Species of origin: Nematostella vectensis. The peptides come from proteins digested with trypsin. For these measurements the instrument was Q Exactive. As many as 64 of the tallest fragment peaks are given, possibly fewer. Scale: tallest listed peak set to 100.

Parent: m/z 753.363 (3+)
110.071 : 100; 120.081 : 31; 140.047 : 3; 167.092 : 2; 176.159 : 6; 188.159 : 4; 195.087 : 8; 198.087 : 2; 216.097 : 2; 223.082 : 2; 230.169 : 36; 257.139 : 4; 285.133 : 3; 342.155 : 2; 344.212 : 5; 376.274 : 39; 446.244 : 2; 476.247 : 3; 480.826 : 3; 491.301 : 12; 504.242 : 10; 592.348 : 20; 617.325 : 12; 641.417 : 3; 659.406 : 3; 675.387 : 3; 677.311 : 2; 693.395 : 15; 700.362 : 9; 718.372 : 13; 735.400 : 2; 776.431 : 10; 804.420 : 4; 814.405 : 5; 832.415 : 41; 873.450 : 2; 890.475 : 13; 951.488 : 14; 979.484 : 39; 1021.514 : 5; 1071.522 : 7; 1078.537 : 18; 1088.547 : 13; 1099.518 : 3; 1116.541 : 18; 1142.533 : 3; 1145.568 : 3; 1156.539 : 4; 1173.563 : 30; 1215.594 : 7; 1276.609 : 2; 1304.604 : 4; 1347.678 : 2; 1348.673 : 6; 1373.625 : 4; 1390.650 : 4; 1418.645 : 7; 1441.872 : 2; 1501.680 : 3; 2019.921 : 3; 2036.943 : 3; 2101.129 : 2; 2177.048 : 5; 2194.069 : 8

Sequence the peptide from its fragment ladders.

Precursor at m/z 753.363 and 3+, hence neutral mass 2257.067 Da.

From the C-terminus, the y series, with water plus one proton (19.018) as its origin:
y1 376.274: +357.256 = K(+229.16)
y2 491.301: +115.027 = D
y3 592.348: +101.047 = T
y4 693.395: +101.047 = T
y ion 1142.533: +449.138 = a gap, not read here
Between the last y ion and the whole peptide (MH+): 1115.54 = a gap, not read here

b series from the N-terminal end, starting value H+ (1.007):
b1 344.212: +343.205 = N with the terminal +229.16
b2 504.242: +160.030 = C(+57.02)
b3 617.325: +113.083 = L/I
b4 718.372: +101.047 = T
b5 832.415: +114.043 = N
b6 979.484: +147.069 = F
b7 1116.541: +137.057 = H
b8 1173.563: +57.022 = G
b9 1304.604: +131.041 = M
b10 1418.645: +114.041 = N

Given the precursor mass, the b ion at 1418.645 and the y ion at 693.395 break bonds that are 147.04 apart: M(+15.99)

The spectrum is assigned to (tmt)-NC(cam)LTNFHGMNM(ox)TTDK(tmt), calculated mass 2257.070 Da. The masses do not tell L from I, so that choice is not read from the ladders.

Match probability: 98%
Peak annotations:
* 110.07 = imm(H)
* 120.08 = imm(F)
* 167.09 = internal HG-CO
* 195.09 = internal HG
* 198.09 = internal TN-H2O
* 216.10 = internal TN
* 230.17 = cleaved tag
* 257.14 = internal FH-CO
* 285.13 = internal FH
* 342.16 = internal FHG
* 344.21 = b1
* 376.27 = y1
* 476.25 = a2
* 491.30 = y2
* 504.24 = b2
* 592.35 = y3
* 617.33 = b3
* 675.39 = y4-H2O
* 693.40 = y4
* 700.36 = b4-H2O
* 718.37 = b4
* 776.43 = y5-CH4SO
* 804.42 = a5
* 814.41 = b5-H2O
* 832.42 = b5
* 890.48 = y6-CH4SO
* 951.49 = a6
* 979.48 = b6
* 1021.51 = y7-CH4SO
* 1078.54 = y8-CH4SO
* 1088.55 = a7
* 1099.52 = b7-NH3
* 1116.54 = b7
* 1142.53 = y8
* 1145.57 = a8
* 1156.54 = b8-NH3
* 1173.56 = b8
* 1215.59 = y9-CH4SO
* 1276.61 = a9
* 1304.60 = b9
* 1390.65 = a10
* 1418.65 = b10
* 1501.68 = b11-CH4SO